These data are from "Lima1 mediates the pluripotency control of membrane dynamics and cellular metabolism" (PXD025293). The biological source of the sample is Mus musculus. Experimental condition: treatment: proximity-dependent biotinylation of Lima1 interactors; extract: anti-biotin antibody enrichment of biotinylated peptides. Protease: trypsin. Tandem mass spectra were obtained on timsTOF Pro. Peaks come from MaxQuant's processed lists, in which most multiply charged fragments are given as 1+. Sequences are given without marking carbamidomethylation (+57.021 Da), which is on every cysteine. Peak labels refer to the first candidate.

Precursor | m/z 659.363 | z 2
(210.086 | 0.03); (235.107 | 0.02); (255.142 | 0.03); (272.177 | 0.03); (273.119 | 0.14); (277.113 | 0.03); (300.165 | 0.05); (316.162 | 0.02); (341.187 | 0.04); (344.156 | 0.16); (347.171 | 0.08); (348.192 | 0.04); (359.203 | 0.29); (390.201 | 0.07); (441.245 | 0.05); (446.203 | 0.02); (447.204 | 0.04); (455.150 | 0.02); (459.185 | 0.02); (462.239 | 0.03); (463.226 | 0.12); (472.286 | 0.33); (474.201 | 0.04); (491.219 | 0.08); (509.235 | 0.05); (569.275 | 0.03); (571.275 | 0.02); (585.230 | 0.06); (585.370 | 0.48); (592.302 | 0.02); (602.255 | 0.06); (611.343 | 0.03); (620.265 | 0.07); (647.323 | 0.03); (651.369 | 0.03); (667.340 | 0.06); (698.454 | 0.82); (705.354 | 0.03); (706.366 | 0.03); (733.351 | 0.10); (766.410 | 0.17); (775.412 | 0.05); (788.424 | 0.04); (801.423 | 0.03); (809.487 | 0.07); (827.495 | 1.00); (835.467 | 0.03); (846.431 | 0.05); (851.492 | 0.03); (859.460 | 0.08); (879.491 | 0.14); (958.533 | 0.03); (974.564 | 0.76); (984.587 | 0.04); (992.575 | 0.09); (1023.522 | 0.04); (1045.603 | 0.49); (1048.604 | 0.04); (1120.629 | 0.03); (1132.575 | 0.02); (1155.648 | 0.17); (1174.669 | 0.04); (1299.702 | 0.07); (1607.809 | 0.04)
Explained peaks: -
Putative IDs: unidentified
Neutral mass: 1316.711 Da